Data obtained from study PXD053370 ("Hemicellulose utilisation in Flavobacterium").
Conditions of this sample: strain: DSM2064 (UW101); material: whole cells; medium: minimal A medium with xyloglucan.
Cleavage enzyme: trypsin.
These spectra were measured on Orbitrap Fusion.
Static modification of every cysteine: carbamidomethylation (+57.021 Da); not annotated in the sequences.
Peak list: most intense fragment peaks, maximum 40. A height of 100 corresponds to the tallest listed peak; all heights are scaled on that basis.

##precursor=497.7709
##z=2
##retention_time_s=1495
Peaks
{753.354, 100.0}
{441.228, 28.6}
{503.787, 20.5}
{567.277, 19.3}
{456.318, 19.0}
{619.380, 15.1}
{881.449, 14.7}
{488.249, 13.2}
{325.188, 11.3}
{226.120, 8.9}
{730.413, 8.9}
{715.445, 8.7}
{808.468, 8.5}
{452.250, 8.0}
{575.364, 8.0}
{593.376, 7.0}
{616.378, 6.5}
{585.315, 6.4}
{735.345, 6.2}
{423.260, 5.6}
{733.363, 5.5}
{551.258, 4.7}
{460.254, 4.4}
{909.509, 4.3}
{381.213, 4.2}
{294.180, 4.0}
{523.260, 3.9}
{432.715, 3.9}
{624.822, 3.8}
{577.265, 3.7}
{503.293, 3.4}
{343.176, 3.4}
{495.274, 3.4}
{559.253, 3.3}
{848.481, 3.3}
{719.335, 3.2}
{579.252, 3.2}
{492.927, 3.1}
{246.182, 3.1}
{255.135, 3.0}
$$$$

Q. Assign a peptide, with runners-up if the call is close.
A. IKWDASFK
Confidence: 0.99
Next best: none

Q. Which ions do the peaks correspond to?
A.
294.180,y2
381.213,y3
452.250,y4
567.277,y5
753.354,y6
881.449,y7
441.228,y7^2
735.345,y6-18
432.715,y7-17^2